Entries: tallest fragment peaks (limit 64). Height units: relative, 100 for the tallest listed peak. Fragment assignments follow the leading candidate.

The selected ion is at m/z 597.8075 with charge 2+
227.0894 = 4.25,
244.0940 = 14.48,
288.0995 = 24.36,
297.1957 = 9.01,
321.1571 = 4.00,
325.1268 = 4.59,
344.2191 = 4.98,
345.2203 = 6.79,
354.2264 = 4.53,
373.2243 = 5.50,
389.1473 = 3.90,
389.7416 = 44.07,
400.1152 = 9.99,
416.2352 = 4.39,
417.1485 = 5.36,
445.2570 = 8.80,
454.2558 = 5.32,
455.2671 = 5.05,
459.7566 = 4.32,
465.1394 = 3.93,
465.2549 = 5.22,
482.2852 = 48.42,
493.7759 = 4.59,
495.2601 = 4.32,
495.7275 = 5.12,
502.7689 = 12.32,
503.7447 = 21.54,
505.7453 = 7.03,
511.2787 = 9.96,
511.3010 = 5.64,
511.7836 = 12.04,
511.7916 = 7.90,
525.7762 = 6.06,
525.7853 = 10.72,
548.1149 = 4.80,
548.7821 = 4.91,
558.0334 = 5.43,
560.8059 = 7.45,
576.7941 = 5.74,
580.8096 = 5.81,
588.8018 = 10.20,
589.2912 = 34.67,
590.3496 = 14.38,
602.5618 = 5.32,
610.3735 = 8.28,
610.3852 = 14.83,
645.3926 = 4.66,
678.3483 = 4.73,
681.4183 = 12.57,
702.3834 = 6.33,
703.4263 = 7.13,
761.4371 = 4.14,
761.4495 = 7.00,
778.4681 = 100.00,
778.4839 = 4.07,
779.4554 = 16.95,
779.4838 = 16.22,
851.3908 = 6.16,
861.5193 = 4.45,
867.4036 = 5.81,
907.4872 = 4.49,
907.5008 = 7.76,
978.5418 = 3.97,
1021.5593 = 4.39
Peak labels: y3 (345.2203), y4 (482.2852), y5 (610.3735), y6 (681.4183), y7 (778.4681), y7++ (389.7416), y8 (907.5008), y8++ (454.2558), y9 (1021.5593), y9++ (511.2787), b2 (288.0995), b3 (417.1485), b8++ (503.7447), y4-NH3 (465.2549), y7-NH3 (761.4371), y8-H2O++ (445.2570), y9-NH3++ (502.7689), b3-NH3 (400.1152), a3 (389.1473), parent-H2O++ (588.8018), parent-NH3++ (589.2912), int NE (244.0940), int PAKHR (590.3496), y9++ iso1 (511.7836)
Leading candidate: (+42.01)-MNEPAKHRLG, probability 99%
Monoisotopic mass: 1193.5975 Da; Matched intensity: 63%; Cleavages seen: 8 of 9; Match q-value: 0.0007; Taxon: Mus musculus; Precursor neutral mass: 1193.600 Da

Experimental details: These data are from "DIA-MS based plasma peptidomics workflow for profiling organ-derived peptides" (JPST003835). The sample material stems from Mus musculus. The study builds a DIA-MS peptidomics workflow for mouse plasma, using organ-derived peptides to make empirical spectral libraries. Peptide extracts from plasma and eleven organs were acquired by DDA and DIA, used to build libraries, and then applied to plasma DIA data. Recorded for this sample: material: liver; extract: endogenous peptide extract. The peptides were analyzed without enzymatic digestion. For these measurements the instrument was timsTOF HT.